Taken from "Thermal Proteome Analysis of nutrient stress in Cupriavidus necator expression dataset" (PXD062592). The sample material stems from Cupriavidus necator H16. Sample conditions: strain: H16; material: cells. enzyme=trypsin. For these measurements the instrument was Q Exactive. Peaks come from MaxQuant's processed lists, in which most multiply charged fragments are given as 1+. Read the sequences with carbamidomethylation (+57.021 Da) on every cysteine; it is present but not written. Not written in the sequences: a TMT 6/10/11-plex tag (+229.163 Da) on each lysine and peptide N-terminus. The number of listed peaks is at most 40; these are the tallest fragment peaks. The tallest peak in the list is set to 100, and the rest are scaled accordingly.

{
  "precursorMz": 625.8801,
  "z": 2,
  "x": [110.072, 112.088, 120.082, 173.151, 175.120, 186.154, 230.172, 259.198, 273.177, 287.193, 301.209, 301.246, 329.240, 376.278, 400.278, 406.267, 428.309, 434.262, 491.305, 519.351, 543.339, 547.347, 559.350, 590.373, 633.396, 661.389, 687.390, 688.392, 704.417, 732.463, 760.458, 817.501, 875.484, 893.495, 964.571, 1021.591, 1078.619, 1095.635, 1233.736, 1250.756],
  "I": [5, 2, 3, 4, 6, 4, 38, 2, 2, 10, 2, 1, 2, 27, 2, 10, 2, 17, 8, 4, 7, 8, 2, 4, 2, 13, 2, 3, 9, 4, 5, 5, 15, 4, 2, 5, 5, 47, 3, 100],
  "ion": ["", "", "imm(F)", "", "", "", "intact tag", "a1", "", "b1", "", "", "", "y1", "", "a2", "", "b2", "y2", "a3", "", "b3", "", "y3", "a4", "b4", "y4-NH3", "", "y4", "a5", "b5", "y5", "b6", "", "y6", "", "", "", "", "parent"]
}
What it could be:
1. GFINVDK | very high, 99%
Modifications: only the fixed ones
Chemical formula: C52[13C]8H97N11[15N]2O15
Theoretical neutral mass: 1249.7436 Da
Precursor error: +1.6 ppm
Bond coverage: 6 of 6
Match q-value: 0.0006
Measured neutral mass: 1249.746 Da